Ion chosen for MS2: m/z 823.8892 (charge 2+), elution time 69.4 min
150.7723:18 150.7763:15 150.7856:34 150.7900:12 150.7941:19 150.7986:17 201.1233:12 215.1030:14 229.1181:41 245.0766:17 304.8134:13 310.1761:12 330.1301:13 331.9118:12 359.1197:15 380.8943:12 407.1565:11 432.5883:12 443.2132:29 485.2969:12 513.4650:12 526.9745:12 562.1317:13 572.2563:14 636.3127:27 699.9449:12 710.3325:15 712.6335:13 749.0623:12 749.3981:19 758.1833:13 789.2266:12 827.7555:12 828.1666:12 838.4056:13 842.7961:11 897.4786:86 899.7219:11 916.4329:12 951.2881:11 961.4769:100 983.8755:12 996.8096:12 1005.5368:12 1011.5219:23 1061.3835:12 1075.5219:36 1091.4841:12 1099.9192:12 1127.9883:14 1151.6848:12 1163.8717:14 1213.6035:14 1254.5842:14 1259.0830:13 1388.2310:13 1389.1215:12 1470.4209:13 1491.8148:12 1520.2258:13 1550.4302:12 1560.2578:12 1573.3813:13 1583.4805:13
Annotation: y5 = 636.3127; y6 = 749.3981; y8 = 961.4769; y9 = 1075.5219; b2 = 229.1181; b4 = 443.2132; b5 = 572.2563; y8-CH4SO = 897.4786; y9-CH4SO = 1011.5219; b3-H2O = 310.1761; a2 = 201.1233; internal DVD = 330.1301; internal DEN = 359.1197
Leading candidate: IDVDENPDLSNM[Oxidation]LR
Chance of being right: 90%
Modified residues: oxidation on M12; Elemental formula: C67H111N19O27S; Calculated monoisotopic mass: 1645.7618 Da; Error: +1.3 ppm; Intensity explained: 38%; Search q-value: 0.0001; Protein: Uncharacterized protein (CHLRE_02g142800v5, A8J0Q8); Location: 116-129; Protein's organism: Chlamydomonas reinhardtii; Measured neutral mass: 1645.764 Da

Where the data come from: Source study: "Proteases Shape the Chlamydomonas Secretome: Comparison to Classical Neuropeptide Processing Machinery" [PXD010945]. organism=Chlamydomonas reinhardtii. Protein digestion was performed with trypsin. Tandem mass spectra were obtained on Orbitrap Fusion.